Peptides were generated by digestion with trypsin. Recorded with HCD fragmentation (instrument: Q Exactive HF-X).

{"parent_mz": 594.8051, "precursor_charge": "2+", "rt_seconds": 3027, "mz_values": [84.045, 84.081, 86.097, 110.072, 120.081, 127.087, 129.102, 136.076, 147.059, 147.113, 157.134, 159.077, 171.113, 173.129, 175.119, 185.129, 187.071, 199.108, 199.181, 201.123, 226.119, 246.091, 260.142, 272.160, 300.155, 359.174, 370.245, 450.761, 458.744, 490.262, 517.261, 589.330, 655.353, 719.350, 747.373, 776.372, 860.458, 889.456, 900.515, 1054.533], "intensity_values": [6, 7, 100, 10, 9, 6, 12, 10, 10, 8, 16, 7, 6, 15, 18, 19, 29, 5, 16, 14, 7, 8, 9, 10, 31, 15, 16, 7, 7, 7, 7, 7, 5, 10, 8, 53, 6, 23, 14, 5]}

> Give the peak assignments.
84.045 = imm. E-H2O, 86.097 = imm. L/I, 159.077 = a2, 171.113 = internal-LG, 175.119 = y1, 187.071 = b2, 246.091 = internal-GGM, 272.160 = a3, 300.155 = b3, 359.174 = internal-LGGM, 719.350 = y6, 776.372 = y7, 889.456 = y8

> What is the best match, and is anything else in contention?
GEILGGMEQVR (0.99)

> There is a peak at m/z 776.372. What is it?
m/z 776.372 is y7: the last 7 residues (GGMEQVR), charge 1+.

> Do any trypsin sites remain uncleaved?
No missed cleavages.